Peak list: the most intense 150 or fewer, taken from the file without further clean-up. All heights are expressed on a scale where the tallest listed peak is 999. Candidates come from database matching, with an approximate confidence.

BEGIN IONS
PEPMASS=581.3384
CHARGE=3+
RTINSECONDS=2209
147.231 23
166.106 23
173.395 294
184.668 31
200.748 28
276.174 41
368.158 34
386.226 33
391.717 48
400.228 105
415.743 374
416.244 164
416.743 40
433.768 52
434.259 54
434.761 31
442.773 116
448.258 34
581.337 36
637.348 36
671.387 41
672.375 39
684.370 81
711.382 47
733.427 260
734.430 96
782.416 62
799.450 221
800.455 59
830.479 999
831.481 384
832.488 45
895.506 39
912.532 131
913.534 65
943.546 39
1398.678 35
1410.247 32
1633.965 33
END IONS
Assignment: FKGPIQQLPPAFSALK
Confidence in the match: fairly confident, 90%
Molecular formula: C84H132N20O20; Share of listed intensity explained: 75%; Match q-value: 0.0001; Organism: Ferrimicrobium acidiphilum
Fragment annotation:
* 733.427 = y7
* 830.479 = y8
* 415.743 = y8 2+
* 276.174 = b2
* 671.387 = b6
* 799.450 = b7
* 400.228 = b7 2+
* 912.532 = b8
* 782.416 = b7-NH3
* 391.717 = b7-NH3 2+
* 895.506 = b8-NH3
* 448.258 = b8-NH3 2+
* 581.337 = prec 3+
* 416.244 = y8 2+ M+1
* 416.743 = y8 2+ M+2
* 734.430 = y7 M+1
* 800.455 = b7 M+1
* 831.481 = y8 M+1
* 832.488 = y8 M+2
* 913.534 = b8 M+1

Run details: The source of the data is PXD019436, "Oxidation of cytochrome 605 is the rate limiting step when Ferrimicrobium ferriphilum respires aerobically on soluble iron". The biological material was derived from Ferrimicrobium acidiphilum DSM 19497. The sample: run type: fraction series; strain: DSM 19497; material: cells; fraction: basic reverse phase fraction 04. The digest was prepared with trypsin. Instrument: Orbitrap Fusion; fragmentation: HCD.